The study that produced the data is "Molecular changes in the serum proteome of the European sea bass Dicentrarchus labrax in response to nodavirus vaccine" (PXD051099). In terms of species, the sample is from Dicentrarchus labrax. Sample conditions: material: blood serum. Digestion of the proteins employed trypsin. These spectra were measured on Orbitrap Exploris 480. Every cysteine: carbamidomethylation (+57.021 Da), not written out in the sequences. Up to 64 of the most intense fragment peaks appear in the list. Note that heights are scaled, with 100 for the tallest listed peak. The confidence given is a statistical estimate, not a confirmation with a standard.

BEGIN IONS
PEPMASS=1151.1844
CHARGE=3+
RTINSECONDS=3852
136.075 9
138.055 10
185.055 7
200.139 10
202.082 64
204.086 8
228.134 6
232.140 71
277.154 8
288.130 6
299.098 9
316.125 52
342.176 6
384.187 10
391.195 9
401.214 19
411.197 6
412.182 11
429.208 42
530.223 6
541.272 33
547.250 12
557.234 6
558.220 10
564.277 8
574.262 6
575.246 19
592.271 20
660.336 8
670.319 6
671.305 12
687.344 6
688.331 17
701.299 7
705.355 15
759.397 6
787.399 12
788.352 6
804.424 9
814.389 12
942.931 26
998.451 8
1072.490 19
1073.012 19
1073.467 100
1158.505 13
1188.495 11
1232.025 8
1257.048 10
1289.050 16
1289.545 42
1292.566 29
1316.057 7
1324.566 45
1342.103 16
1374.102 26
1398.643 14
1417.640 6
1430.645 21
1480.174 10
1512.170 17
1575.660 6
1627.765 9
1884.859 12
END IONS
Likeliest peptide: SNNLYLVANM(ox)GDMQPCPLKTDPTSSCPPDGR, 98%
Mods: oxidation on M10 | Monoisotopic mass: 3450.5312 Da | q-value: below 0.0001 | Neutral mass: 3450.531 Da | Stretches of unproven order: S1-N2, G11-D12, M13-Q14, P15-C16, P17-L18, P22-S25, P27-D29, G30-R31
Peak identities: 136.075 [imm(Y)], 185.055 [b2-NH3], 200.139 [int. NL-CO], 202.082 [b2], 228.134 [int. NL], 232.140 [y2], 277.154 [int. LY], 288.130 [a3], 299.098 [b3-NH3], 316.125 [b3], 342.176 [int. NNL], 391.195 [int. NLY], 401.214 [a4], 411.197 [b4-H2O], 412.182 [b4-NH3], 429.208 [b4], 541.272 [y5], 564.277 [a5], 574.262 [b5-H2O], 575.246 [b5-NH3], 592.271 [b5], 687.344 [b6-H2O], 688.331 [b6-NH3], 701.299 [y6], 705.355 [b6], 787.399 [b7-NH3], 804.424 [b7], 814.389 [y15^2], 942.931 [y17^2], 998.451 [y18-NH3^2], 1072.490 [y19^2], 1073.467 [y10], 1158.505 [y21^2], 1188.495 [y11], 1232.025 [y22^2], 1257.048 [y23-CH4SO^2], 1289.050 [y23^2], 1289.545 [y12], 1292.566 [y24-CH4SO^2], 1316.057 [y24-NH3^2], 1324.566 [y24^2], 1342.103 [y25-CH4SO^2], 1374.102 [y25^2], 1398.643 [y26-CH4SO^2], 1417.640 [y13], 1430.645 [y26^2], 1480.174 [y27-CH4SO^2], 1512.170 [y27^2], 1627.765 [y15], 1884.859 [y17]